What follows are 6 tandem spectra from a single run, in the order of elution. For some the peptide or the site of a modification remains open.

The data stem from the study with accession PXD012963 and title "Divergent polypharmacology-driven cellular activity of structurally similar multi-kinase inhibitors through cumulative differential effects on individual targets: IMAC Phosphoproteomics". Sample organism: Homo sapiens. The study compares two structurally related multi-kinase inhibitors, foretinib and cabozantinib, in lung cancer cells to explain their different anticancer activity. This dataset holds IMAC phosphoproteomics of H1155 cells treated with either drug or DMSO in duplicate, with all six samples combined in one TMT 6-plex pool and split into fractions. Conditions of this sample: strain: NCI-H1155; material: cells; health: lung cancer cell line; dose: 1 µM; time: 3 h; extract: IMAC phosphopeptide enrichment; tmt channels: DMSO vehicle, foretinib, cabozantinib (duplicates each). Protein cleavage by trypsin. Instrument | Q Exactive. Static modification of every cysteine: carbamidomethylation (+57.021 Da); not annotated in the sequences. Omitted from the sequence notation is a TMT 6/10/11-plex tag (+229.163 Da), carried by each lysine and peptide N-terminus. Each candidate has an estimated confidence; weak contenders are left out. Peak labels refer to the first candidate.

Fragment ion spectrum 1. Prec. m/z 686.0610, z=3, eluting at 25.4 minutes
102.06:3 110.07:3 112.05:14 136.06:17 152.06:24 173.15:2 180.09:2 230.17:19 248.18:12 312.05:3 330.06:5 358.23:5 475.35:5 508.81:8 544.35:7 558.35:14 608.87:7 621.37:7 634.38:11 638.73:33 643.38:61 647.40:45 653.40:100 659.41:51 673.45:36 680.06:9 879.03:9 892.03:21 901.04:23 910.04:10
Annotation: 230.17 = whole tag | 358.23 = b1 | 475.35 = y2 | 508.81 = b5^2 | 558.35 = b6^2 | 608.87 = b7^2 | 643.38 = b8-H3PO4^2 | 653.40 = precursor-H3PO4^3 | 673.45 = y4 | 680.06 = precursor-H2O^3
Candidates: {"QSVDKVTS[+79.9663]PTKV": "98%"}
Protein match: Caldesmon (CALD1, Q05682); Protein's organism: Homo sapiens; Measured neutral mass: 2055.161 Da

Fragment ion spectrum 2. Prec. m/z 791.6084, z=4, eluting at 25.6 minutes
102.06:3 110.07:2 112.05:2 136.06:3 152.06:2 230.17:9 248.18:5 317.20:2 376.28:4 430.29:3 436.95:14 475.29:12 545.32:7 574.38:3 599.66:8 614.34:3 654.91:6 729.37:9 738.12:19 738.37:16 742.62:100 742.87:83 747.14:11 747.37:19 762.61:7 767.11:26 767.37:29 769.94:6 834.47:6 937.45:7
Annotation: 102.06 = E immonium | 230.17 = whole tag | 317.20 = b1 | 376.28 = y1 | 430.29 = b2 | 436.95 = y6^3 | 475.29 = y7^3 | 545.32 = b3 | 599.66 = y10^3 | 614.34 = b4-H3PO4 | 654.91 = y6^2 | 729.37 = b5-H3PO4 | 767.11 = precursor-H3PO4^4 | 767.37 = precursor-H3PO4^4 iso1 | 769.94 = y8^2 | 834.47 = y9^2
Candidates: {"SLDS[+79.9663]DES[+79.9663]EDEEDDYQQKRK": "99%"}
Protein match: 28 kDa heat- and acid-stable phosphoprotein (PDAP1, Q13442); Protein's organism: Homo sapiens; Measured neutral mass: 3162.404 Da

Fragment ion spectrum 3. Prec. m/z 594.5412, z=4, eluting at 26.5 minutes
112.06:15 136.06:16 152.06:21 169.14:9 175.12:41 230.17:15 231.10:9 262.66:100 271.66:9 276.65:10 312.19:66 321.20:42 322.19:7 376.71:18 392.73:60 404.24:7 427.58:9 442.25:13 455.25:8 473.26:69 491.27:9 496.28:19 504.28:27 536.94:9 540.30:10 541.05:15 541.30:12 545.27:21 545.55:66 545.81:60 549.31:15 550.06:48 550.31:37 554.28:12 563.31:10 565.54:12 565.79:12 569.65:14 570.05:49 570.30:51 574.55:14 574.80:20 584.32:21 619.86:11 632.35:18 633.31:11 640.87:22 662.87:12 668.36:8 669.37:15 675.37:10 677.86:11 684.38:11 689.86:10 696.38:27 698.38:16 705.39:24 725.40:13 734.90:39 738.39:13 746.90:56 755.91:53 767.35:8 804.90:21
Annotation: 175.12 = y1 | 230.17 = whole tag | 392.73 = y6^2 | 404.24 = b2 | 473.26 = b3-H3PO4 | 536.94 = y13^3 | 545.27 = y8-H2O^2 | 554.28 = y8^2 | 570.05 = precursor-H3PO4^4 | 570.30 = precursor-H3PO4^4 iso1 | 584.32 = y10-H3PO4^2 | 633.31 = y10^2 | 640.87 = y11-H3PO4^2 | 689.86 = y11^2 | 705.39 = y12-H3PO4^2 | 755.91 = y13-H3PO4^2 | 804.90 = y13^2
Candidates: {"SSS[+79.9663]PVTELASRS[+79.9663]PIRQDR": "90%", "SSS[+79.9663]PVTELAS[+79.9663]RSPIRQDR": "5%"}
Protein match: Serine/arginine repetitive matrix protein 2 (SRRM2, Q9UQ35); Protein's organism: Homo sapiens; Measured neutral mass: 2374.136 Da

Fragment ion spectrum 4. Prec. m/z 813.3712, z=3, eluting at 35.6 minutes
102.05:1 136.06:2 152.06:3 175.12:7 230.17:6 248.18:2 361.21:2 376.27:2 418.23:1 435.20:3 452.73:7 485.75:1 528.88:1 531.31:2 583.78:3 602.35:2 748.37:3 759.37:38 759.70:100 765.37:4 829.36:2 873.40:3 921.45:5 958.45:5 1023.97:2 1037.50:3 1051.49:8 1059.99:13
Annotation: 102.05 = E immonium | 175.12 = y1 | 230.17 = whole tag | 361.21 = b1 | 418.23 = b2 | 435.20 = y3 | 452.73 = y7^2 | 531.31 = b3 | 583.78 = y9^2 | 602.35 = b4 | 748.37 = y6
Candidates: {"MGLAM[+15.9949]GGGGGAS[+79.9663]FDRAIEMER": "90%"}
Protein match: Heterogeneous nuclear ribonucleoprotein M (HNRNPM, P52272); Protein's organism: Homo sapiens; Measured neutral mass: 2437.092 Da

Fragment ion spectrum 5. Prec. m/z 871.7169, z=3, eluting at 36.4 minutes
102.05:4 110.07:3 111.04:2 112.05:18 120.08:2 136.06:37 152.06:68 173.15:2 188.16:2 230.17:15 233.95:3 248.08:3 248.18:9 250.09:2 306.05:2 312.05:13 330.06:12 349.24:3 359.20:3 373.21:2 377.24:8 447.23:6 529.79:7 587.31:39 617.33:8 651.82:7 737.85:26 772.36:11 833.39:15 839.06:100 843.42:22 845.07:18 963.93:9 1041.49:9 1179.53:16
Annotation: 102.05 = E immonium | 120.08 = F immonium | 230.17 = whole tag | 349.24 = a1 | 373.21 = b4^2 | 377.24 = b1 | 447.23 = y4 | 529.79 = b7^2 | 587.31 = b8^2 | 617.33 = y6 | 651.82 = b9^2 | 737.85 = b11^2 | 772.36 = b12-H3PO4^2 | 839.06 = precursor-H3PO4^3 | 843.42 = y8 | 963.93 = y18-H3PO4^2 | 1041.49 = y10-H3PO4
Candidates: {"FPDRLAEDEGDS[+79.9663]EPEAVGQSR": "99%"}
Protein match: Tyrosine-protein kinase BAZ1B (BAZ1B, Q9UIG0); Protein's organism: Homo sapiens; Measured neutral mass: 2612.129 Da

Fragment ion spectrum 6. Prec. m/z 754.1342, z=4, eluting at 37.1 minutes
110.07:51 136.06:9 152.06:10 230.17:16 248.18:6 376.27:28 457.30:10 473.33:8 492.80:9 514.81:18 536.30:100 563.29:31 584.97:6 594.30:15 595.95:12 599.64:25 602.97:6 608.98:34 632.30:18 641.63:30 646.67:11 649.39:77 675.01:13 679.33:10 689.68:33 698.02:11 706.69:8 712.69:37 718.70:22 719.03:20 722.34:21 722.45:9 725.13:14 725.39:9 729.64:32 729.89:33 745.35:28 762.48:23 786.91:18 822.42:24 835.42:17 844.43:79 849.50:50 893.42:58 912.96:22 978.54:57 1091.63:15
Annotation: 110.07 = H immonium | 230.17 = whole tag | 376.27 = y1 | 457.30 = b4-H3PO4^2 | 514.81 = b5-H3PO4^2 | 536.30 = y2 | 595.95 = b11^3 | 641.63 = b12^3 | 649.39 = y3 | 679.33 = b13^3 | 722.34 = b14^3 | 729.64 = precursor-H3PO4^4 | 729.89 = precursor-H3PO4^4 iso1 | 762.48 = y4 | 786.91 = b10-H3PO4^2 | 844.43 = b11-H3PO4^2 | 849.50 = y5 | 893.42 = b11^2 | 912.96 = b12-H3PO4^2 | 978.54 = y6 | 1091.63 = y7
Candidates: {"RKTS[+79.9663]DANETEDHLESLICK": "80%", "RKT[+79.9663]SDANETEDHLESLICK": "15%"}
Protein match: Nuclear cap-binding protein subunit 1 (NCBP1, Q09161); Protein's organism: Homo sapiens; Measured neutral mass: 3012.508 Da